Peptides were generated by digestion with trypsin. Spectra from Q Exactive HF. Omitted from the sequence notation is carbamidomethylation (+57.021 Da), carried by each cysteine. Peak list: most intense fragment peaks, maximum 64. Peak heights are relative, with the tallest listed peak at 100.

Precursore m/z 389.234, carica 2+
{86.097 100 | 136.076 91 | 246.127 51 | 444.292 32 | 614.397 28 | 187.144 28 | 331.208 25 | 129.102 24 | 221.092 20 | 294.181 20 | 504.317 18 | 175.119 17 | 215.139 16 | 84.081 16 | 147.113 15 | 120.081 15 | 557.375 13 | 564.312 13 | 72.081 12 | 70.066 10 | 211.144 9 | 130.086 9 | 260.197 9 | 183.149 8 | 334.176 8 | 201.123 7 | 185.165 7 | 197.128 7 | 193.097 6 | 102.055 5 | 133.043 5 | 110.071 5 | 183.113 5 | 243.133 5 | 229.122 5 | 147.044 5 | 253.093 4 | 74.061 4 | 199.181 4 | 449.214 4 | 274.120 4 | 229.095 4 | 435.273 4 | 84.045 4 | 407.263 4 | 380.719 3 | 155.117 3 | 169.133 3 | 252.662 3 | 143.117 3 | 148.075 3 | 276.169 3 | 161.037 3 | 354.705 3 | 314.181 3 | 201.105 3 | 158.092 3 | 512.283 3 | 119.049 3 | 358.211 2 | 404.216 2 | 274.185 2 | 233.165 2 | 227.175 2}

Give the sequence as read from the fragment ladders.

Taking the precursor at m/z 389.234 with its charge of 2+, we get a neutral mass of 776.453 Da.

From the C-terminus, the y series, with water plus one proton (19.018) as its origin:
y1 175.119: +156.101 = R
y2 274.185: +99.066 = V
y3 331.208: +57.023 = G
y4 444.292: +113.084 = L/I
y5 557.375: +113.083 = L/I
y6 614.397: +57.022 = G
From: last y ion; to: whole peptide (MH+); difference: 163.06 = Y

Beginning at a proton (1.007), read the b ions from the N-terminus:
b2 221.092: +220.085 = a gap consistent with G + Y
b3 334.176: +113.084 = L/I

For the matched peptide, YGLLGVR, the calculated mass is 776.454 Da. These steps cannot tell L from I.

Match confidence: 99%
Peak annotations:
- 175.119: y1
- 274.185: y2
- 331.208: y3
- 444.292: y4
- 557.375: y5
- 614.397: y6
- 221.092: b2
- 334.176: b3
- 158.092: y1-NH3
- 314.181: y3-NH3
- 193.097: a2
- 380.719: p-NH3++
- 199.181: LL-CO internal
- 227.175: LL internal
- 72.081: imm V
- 86.097: imm L/I
- 136.076: imm Y